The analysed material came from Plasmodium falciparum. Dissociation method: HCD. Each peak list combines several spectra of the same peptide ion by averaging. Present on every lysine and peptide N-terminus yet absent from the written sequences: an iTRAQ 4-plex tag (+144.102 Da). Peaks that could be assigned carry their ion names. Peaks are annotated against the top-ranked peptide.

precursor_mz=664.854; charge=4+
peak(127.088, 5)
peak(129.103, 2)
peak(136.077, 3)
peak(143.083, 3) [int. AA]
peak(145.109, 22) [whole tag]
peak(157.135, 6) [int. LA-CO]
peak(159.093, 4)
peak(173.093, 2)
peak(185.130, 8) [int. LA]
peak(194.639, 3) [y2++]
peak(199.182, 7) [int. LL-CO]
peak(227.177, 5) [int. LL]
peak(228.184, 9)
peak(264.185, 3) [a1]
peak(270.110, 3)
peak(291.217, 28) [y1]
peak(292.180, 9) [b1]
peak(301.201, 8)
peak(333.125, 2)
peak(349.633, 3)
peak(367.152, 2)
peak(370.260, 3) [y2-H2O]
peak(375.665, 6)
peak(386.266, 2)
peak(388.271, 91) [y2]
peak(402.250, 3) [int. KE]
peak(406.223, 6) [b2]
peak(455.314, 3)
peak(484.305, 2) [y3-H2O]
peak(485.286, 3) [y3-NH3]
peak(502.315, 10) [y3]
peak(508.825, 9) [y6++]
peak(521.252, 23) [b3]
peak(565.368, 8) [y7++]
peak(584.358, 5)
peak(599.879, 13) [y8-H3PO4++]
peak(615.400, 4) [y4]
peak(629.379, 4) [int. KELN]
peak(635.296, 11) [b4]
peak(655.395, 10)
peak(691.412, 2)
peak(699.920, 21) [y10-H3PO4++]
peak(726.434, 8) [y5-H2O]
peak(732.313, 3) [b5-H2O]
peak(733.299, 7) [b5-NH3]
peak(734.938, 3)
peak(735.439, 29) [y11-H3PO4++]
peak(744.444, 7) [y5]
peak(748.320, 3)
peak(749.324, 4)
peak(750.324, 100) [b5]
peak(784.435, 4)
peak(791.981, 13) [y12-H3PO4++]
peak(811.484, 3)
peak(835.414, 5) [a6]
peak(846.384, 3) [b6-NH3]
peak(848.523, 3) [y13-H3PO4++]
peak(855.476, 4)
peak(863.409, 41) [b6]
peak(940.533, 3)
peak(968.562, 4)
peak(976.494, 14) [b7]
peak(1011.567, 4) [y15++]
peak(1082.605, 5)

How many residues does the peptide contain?
It has 19 residues.

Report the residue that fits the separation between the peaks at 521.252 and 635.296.
The step is 114.044; asparagine (N) has residue mass 114.043 and matches it.

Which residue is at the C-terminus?
Residue: lysine (K).

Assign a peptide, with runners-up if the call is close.
1) FNDNDLLLAAES(+79.97)LKELNPK | firm

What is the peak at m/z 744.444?
The ion observed at m/z 744.444 is y5. It represents the last 5 residues (ELNPK), charge 1+.

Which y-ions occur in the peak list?
y1, y2, y3, y4, y5, y6, y7 and y15.